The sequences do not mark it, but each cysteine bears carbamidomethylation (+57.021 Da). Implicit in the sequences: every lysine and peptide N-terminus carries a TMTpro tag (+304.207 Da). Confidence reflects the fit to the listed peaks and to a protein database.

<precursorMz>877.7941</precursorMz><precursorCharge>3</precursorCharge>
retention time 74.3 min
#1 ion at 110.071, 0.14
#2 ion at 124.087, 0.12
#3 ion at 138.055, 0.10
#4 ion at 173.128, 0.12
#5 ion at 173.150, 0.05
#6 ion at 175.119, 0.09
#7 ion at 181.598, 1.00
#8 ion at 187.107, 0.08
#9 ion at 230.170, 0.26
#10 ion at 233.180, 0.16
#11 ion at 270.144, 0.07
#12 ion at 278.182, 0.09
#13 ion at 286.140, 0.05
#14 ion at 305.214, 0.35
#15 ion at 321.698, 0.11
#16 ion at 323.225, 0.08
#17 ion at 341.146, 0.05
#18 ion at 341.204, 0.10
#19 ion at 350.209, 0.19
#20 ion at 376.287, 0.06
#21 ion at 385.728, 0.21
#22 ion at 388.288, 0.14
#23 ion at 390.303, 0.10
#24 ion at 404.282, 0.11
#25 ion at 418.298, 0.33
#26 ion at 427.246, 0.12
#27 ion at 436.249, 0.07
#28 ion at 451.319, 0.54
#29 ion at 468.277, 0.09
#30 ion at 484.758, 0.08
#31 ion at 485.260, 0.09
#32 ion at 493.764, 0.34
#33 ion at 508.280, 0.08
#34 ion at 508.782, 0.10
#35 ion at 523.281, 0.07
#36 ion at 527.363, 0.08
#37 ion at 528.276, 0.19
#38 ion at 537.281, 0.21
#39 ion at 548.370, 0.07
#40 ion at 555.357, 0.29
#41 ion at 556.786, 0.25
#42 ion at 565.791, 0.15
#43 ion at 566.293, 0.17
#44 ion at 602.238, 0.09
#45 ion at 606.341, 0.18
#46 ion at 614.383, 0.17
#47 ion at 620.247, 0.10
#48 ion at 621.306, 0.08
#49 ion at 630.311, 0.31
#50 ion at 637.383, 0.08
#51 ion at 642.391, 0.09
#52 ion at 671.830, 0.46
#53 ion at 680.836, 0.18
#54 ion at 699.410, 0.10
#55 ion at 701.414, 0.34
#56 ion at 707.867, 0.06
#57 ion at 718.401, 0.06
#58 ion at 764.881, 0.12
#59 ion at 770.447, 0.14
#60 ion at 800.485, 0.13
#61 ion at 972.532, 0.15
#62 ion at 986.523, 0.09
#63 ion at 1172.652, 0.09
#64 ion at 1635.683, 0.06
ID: LHSGATDSGETVSIGDVSYK (prob. 99%)
Precursor mass error: -3.0 ppm | Share of listed intensity explained: 66% | Bonds covered: 17 of 19 | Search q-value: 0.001 | From protein: von Willebrand factor A domain-containing protein 8 (Vwa8, Q8CC88) | Protein positions: 46-65 | Taxon: Mus musculus | Precursor neutral mass: 2630.360 Da | Specificity: one end was not made by the enzyme
What each peak is: Imm-H = 110.071, internal VS = 187.107, b2 2+ = 278.182, internal IGD = 286.140, cleaved tag = 305.214, b3 2+ = 321.698, b4-H2O 2+ = 341.204, b4 2+ = 350.209, b5 2+ = 385.728, a1 = 390.303, b1 = 418.298, b6-H2O 2+ = 427.246, b6 2+ = 436.249, y1 = 451.319, b7-H2O 2+ = 484.758, b7-H2O 2+ 13C = 485.260, b7 2+ = 493.764, a2 = 527.363, b8-H2O 2+ = 528.276, b8 2+ = 537.281, b2 = 555.357, b9-H2O 2+ = 556.786, b9 2+ = 565.791, b9 2+ 13C = 566.293, y2 = 614.383, b10-H2O 2+ = 621.306, b10 2+ = 630.311, b3 = 642.391, b11-H2O 2+ = 671.830, b11 2+ = 680.836, b4 = 699.410, y3 = 701.414, b13-H2O 2+ = 764.881, b5 = 770.447, y4 = 800.485, y6 = 972.532, b7 = 986.523, y8 = 1172.652

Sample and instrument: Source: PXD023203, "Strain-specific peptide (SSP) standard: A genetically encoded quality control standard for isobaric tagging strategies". Species of origin: Mus musculus. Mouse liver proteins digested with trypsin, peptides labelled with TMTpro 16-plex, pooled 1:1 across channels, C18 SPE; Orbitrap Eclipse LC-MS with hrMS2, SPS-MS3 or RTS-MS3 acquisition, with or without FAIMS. Sample conditions: material: liver; mixed channels: liver from 8 mouse strains (129S1/SvImJ, A/J, C57BL/6J, CAST/EiJ, NOD/ShiLtJ, NZO/HlLtJ, PWK/PhJ, WSB/EiJ). Enzymatic digestion was performed using trypsin. Mass spectrometer: Orbitrap Eclipse. Fragmentation method: HCD.